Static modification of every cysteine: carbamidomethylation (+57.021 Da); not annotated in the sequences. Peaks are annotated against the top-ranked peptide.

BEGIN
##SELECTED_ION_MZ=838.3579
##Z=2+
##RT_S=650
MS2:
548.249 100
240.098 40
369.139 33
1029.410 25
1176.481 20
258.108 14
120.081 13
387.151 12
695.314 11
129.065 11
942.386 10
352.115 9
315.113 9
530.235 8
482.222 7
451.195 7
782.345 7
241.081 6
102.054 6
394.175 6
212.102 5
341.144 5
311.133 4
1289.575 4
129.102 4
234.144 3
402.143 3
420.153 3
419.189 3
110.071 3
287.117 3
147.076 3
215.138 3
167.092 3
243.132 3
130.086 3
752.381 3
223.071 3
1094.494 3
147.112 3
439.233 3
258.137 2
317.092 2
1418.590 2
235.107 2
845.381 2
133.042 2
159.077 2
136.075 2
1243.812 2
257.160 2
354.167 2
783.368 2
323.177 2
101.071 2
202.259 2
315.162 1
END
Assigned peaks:
y1: 147.112
y2: 234.144
y3: 394.175
y4: 451.195
y5: 548.249
y6: 695.314
y7: 782.345
y8: 942.386
y9: 1029.410
y10: 1176.481
y11: 1289.575
y12: 1418.590
b2: 258.108
b3: 387.151
y1-H2O: 129.102
y1-NH3: 130.086
y5-H2O: 530.235
b2-H2O: 240.098
b2-NH3: 241.081
b3-H2O: 369.139
b4-H2O: 482.222
a1: 102.054
internal EL-CO: 215.138
internal FS: 235.107
internal EL: 243.132
internal PGC: 315.113
internal PGCS: 402.143
imm. Q: 101.071
imm. F: 120.081
imm. C(cam): 133.042
Leading candidate: EQELFSCSFPGCSK
Conf.: very high
Calculated monoisotopic mass: 1674.7018 Da
Error: -0.3 ppm
Matched intensity: 81%
Cleavages seen: 12 of 13
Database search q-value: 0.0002
Neutral mass: 1674.701 Da
Stretches of unproven order: E1-Q2

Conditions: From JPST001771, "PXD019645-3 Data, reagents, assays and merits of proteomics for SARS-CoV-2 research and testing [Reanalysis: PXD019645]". Proteins were subjected to digestion with trypsin. Instrument = Orbitrap Fusion Lumos.